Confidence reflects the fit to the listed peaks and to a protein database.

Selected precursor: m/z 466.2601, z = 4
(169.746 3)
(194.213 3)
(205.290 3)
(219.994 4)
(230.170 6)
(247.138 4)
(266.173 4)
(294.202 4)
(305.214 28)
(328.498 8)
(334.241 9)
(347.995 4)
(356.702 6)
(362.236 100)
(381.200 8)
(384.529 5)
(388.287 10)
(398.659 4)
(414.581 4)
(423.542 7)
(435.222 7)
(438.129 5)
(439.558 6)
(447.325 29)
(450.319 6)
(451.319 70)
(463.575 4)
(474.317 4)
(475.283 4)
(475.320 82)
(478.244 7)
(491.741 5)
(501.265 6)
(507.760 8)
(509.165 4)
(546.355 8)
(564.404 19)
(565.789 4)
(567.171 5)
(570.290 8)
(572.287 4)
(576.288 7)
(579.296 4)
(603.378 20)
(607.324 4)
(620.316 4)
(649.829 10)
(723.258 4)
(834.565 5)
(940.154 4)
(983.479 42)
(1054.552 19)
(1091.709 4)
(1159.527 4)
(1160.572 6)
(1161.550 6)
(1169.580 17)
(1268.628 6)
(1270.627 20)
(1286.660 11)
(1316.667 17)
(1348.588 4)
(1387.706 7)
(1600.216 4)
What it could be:
#1 [TMTpro]-GLAGVENVSELK[TMTpro] with a calcium ion in place of two protons (+37.947 Da); the site is not settled - fairly high, 90%
Protein match: Glycogen phosphorylase, muscle form (Pygm, Q9WUB3)
Residues: 18-29
Precursor neutral mass: 1861.011 Da
Ions assigned: intact tag (305.214), a1+ (334.241), b1+ (362.236), internal-GVE[Cation:Ca]N (438.129), a2+ (447.325), y1+ (451.319), b2+ (475.320), b3+ (546.355), y2+ (564.404), b4+ (603.378), y9-H2O++ (649.829), b7+ (983.479), y7+ (1160.572), b9+ (1169.580), y9+ (1316.667), y10+ (1387.706)

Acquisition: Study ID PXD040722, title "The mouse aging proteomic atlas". The sample under study is from Mus musculus. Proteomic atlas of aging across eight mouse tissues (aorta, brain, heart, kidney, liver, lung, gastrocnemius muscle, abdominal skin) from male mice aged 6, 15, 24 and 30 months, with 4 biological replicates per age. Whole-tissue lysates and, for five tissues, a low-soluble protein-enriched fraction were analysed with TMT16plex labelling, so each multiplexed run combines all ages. Cleaved with trypsin. The spectra were recorded on Orbitrap Fusion Lumos.